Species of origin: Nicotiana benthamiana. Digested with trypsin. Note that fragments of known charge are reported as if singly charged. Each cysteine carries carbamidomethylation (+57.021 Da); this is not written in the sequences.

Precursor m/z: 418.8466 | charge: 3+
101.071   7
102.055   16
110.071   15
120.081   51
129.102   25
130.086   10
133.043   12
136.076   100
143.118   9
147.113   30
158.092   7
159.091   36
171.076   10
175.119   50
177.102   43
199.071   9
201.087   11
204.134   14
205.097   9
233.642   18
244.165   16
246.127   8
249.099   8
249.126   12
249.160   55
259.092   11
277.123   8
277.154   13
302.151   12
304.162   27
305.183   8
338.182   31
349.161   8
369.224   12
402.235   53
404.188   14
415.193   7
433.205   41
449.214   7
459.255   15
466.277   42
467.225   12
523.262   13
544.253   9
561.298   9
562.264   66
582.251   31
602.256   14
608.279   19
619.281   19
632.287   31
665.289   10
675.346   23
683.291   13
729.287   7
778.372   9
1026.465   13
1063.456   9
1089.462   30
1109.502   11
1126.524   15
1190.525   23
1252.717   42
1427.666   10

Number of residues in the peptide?
9 residues long.

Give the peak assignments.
{"101.071": "imm. Q", "102.055": "imm. E", "110.071": "imm. H", "136.076": "imm. Y", "158.092": "y1-NH3", "175.119": "y1", "338.182": "y2", "349.161": "b3-CH4SO", "449.214": "y3-H2O", "467.225": "y3", "582.251": "y4", "665.289": "y5-CH4SO", "729.287": "y5", "778.372": "y6-CH4SO"}

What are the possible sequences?
M(+15.99)QHLM(+15.99)DEYR [0.98]